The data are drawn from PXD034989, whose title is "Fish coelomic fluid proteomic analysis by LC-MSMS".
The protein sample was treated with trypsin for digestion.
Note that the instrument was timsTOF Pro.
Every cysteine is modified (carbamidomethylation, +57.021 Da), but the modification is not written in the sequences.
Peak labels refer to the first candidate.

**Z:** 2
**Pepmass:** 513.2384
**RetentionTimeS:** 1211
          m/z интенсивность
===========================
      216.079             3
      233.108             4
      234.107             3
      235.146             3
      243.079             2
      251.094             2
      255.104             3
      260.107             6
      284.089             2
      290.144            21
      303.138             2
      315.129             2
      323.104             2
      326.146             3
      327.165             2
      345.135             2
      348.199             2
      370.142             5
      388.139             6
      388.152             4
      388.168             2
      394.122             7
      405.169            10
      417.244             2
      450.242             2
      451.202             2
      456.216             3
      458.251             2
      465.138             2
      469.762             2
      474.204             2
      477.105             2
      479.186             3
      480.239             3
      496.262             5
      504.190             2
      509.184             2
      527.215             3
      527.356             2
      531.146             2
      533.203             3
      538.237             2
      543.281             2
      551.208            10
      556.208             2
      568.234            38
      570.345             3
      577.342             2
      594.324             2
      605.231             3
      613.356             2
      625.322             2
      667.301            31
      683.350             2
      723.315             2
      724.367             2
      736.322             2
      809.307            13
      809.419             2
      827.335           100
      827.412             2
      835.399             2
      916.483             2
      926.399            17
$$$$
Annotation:
m/z 290.144: y2 +DR
m/z 405.169: y3 +D
m/z 568.234: y4 +Y
m/z 667.301: y5 +V
m/z 827.335: y6 +C
m/z 926.399: y7 +V
m/z 736.322: b6
m/z 388.152: y3-17
m/z 551.208: y4-17
m/z 809.307: y6-18
m/z 260.107: int. VC
m/z 394.122: int. YDD
Top hit: VVCVYDDR
Posterior probability: 99%
Modifications: only the fixed ones
Chemical formula: C43H68N12O15S
Precursor mass error: -2.5 ppm
Matched intensity: 67%
Precursor neutral mass: 1024.462 Da
Stretches of unproven order: D7-R8